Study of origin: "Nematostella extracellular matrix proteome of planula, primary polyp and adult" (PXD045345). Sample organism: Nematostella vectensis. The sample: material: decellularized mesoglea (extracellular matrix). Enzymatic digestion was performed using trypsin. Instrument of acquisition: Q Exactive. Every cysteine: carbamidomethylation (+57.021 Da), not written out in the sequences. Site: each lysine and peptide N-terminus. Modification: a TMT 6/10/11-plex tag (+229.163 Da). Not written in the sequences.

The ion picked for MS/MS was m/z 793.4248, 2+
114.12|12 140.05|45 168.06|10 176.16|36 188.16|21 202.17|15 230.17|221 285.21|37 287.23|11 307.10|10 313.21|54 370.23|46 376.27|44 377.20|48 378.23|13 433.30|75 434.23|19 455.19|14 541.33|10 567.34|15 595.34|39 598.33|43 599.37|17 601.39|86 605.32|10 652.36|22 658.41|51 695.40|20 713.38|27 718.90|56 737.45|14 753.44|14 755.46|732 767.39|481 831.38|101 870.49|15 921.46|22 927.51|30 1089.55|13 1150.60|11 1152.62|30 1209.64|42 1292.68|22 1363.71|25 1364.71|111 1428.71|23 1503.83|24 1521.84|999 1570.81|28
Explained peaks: y1 376.27; y2 433.30; y4 601.39; y5 658.41; y6 755.46; y6²⁺ 378.23; y7 870.49; y8 927.51; y10 1152.62; y11 1209.64; y11²⁺ 605.32; b1 377.20; b2 434.23; b6 831.38; b2-CH4SO 370.23; b4-CH4SO 595.34; b5-CH4SO 652.36; b6-CH4SO 767.39; b8-CH4SO 921.46; b10-CH4SO 1089.55; tag ion 230.17
Candidate sequences: {"M(+15.99)GPQGDPGPAGK": 0.99}
PTMs: oxidation on M1
Theoretical neutral mass: 1584.8336 Da
Precursor mass error: +0.9 ppm
Share of listed intensity explained: 55%
Backbone bonds with an ion: 9 of 11
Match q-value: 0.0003
Species: Nematostella vectensis
Observed mass: 1584.835 Da
Order taken from the database: P3-Q4, P9-A10